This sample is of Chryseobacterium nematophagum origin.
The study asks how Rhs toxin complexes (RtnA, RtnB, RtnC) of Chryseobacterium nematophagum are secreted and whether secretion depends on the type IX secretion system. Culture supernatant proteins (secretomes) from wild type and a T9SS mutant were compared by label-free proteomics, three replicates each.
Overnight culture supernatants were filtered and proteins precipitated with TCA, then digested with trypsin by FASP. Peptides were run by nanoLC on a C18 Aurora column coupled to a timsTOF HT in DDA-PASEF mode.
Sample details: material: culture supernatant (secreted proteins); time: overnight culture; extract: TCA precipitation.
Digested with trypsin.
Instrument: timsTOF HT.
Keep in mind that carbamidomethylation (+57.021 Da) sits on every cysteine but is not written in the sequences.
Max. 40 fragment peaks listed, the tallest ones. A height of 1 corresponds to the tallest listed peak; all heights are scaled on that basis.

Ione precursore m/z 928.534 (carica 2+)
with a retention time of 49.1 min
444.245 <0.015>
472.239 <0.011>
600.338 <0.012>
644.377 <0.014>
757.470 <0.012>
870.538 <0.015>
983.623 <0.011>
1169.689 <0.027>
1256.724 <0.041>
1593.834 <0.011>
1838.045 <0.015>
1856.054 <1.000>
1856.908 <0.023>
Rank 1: AASELKSGEILLLENLR - 90%
Formula: C81H142N22O27; Monoisotopic mass: 1855.0415 Da; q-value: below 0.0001; Organism: Chryseobacterium nematophagum; Observed mass: 1855.053 Da; Order taken from the database: A1-L5, G8-E9, L13-R17
Ions assigned:
mz,ion
444.245,a5
472.239,b5
600.338,b6
644.377,y5
757.470,y6
870.538,y7
983.623,y8
1169.689,y10
1256.724,y11
1856.054,parent